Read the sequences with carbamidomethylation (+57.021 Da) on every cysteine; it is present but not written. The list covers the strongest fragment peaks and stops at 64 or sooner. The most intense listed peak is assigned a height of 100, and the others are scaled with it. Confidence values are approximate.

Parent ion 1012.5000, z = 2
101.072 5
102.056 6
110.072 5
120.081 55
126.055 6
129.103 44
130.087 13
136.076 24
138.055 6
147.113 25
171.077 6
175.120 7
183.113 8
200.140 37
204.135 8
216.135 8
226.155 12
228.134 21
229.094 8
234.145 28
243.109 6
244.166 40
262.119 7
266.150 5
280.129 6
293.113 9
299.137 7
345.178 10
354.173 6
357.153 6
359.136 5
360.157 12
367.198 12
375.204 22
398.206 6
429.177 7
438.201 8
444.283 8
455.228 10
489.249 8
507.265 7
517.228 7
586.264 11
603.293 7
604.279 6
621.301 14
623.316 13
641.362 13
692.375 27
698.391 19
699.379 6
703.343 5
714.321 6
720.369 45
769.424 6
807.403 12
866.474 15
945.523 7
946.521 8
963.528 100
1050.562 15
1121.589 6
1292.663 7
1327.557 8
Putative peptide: NLFNNQGNASPPAGPSNVPK with an M+1 precursor
Confidence: 60%
Other possibilities: NLFNNQ(deam)GNASPPAGPSNVPK, 20%; NLFNN(deam)QGNASPPAGPSNVPK, 10%
Protein: FYN-binding protein 1 (FYB1, O15117) | Species: Homo sapiens | Observed mass: 2022.985 Da (M+1 peak)
Peaks accounted for under the best match: immonium Q 101.07 | immonium F 120.08 | y1-H2O 129.10 | y1-NH3 130.09 | y1 147.11 | a2 200.14 | y2-H2O 226.16 | b2 228.13 | internal-NN 229.09 | internal-NQ 243.11 | y2 244.17 | internal-FN 262.12 | internal-PPA 266.15 | internal-PSN 299.14 | internal-NNQ 357.15 | b3 375.20 | internal-PSNV 398.21 | b4 489.25 | b5-NH3 586.26 | b5 603.29 | y6 641.36 | y7 698.39 | b6-NH3 714.32 | y8 769.42 | y9 866.47 | y10-H2O 945.52 | y10-H2O M+1 946.52 | y10 963.53 | y11 1050.56 | y12 1121.59 | y14 1292.66

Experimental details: Taxon: Homo sapiens. The study maps proteome changes in primary human peripheral blood mononuclear cells upon inflammatory stimulation and subsequent dexamethasone treatment. This dataset holds the nuclear protein fraction of untreated control cells from three donors, each split into four fractions and measured twice. Conditions of this sample: material: peripheral blood mononuclear cells; treatment: untreated control; extract: nuclear proteins; method: Q Exactive LC-MS/MS. Proteins were proteolysed with trypsin. Note that fragmentation was by HCD.